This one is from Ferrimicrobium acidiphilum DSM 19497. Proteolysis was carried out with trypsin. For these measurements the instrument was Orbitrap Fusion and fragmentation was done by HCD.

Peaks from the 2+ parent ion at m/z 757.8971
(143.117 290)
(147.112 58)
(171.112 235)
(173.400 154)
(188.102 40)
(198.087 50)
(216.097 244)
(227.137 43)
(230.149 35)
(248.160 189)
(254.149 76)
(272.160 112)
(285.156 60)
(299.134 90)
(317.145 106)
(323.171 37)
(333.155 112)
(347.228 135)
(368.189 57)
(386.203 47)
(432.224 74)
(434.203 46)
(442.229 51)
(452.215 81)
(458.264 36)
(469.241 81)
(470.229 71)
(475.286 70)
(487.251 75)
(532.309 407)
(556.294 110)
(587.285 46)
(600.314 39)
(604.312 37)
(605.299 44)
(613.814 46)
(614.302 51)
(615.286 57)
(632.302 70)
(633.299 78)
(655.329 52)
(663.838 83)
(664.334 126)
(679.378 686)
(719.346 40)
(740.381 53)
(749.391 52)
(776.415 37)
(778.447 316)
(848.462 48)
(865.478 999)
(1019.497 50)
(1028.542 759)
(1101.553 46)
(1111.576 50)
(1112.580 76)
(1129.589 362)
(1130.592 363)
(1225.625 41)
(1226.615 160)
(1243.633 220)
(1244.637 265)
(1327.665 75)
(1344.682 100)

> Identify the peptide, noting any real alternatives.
{"GLTNTYSVFGQVTK": "firm, 99%"}

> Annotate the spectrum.
mz,ion
143.117,a2
147.112,y1
171.112,b2
188.102,int. TN-CO
198.087,int. TN-H2O
216.097,int. TN
230.149,y2-H2O
248.160,y2
254.149,b3-H2O
272.160,b3
285.156,int. GQV
299.134,int. TNT-H2O
317.145,int. TNT
333.155,int. FGQ
347.228,y3
368.189,b4-H2O
386.203,b4
432.224,int. VFGQ
458.264,y4-NH3
469.241,b5-H2O
470.229,b5-NH3
475.286,y4
487.251,b5
532.309,y5
556.294,y10-H2O^2
632.302,b6-H2O
663.838,y12-H2O^2
664.334,y12-NH3^2
679.378,y6
778.447,y7
865.478,y8
1028.542,y9
1111.576,y10-H2O
1129.589,y10
1130.592,y10 M+1
1225.625,y11-H2O
1226.615,y11-NH3
1243.633,y11
1244.637,y11 M+1
1327.665,y12-NH3
1344.682,y12

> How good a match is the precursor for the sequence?
Using the theoretical m/z of 757.8961, one obtains an error of +1.3 ppm.

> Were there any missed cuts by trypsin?
There are none.